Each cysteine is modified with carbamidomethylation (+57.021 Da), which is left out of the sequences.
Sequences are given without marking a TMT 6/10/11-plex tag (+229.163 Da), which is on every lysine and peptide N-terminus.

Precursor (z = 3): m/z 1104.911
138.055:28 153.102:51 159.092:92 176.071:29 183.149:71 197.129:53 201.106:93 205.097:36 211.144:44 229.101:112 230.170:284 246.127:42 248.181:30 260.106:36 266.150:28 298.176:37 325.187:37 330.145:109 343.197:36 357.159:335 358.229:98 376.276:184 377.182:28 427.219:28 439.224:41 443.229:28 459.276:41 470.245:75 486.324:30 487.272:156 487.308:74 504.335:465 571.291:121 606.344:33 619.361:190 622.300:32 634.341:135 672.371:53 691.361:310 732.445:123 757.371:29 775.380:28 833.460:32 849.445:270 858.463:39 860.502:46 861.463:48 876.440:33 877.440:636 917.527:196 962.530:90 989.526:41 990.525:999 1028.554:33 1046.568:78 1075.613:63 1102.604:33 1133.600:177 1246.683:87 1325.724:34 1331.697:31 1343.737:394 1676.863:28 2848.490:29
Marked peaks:
ion	m/z
W immonium	159.092
int(IP-CO)	183.149
int(PM-CO)	201.106
int(FG)	205.097
int(IP)	211.144
int(PM)	229.101
intact tag	230.170
int(MQ)	260.106
int(PLS)	298.176
int(PMQ)	357.159
b(1)	358.229
y(1)	376.276
int(PLSE)	427.219
a(2)	459.276
b(2)-NH3	470.245
y(2)-H2O	486.324
b(2)	487.272
y(2)-NH3	487.308
y(2)	504.335
a(3)	606.344
y(3)	619.361
b(3)	634.341
y(10)++	672.371
b(4)	691.361
y(4)	732.445
a(5)	849.445
y(5)	860.502
b(5)	877.440
y(6)	917.527
a(6)	962.530
b(6)	990.525
y(7)-H2O	1028.554
y(7)	1046.568
y(8)	1133.600
y(9)	1246.683
y(10)-H2O	1325.724
b(9)	1331.697
y(10)	1343.737
y(13)-CH4SO	1676.863
Sequence: QEFGWLIPMQLM(+15.99)SYPLSEGQLDQK
Match confidence: fairly confident, 90%
Close rivals: QEFGWLIPM(+15.99)QLMSYPLSEGQLDQK (doubtful, 10%)
Modified residues: oxidation on M12
Theoretical neutral mass: 3311.6976 Da
Share of listed intensity explained: 85%
Backbone bonds with an ion: 17 of 23
Source protein: Liver carboxylesterase 1 (CES1, P23141)
Residues: 353-376
Precursor neutral mass: 3311.711 Da
Stretches of unproven order: I7-M9, Q10-Y14

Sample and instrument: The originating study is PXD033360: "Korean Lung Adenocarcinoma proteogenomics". Sampled organism(s): Homo sapiens. Conditions of this sample: material: lung tissue; clinical group: never-smoker lung adenocarcinoma without EGFR or ALK alteration; extract: tryptic peptides, high-pH reversed-phase fraction, global proteome; fraction: 18. Digested with trypsin. Mass spectrometer: Q Exactive. Fragmentation method: HCD.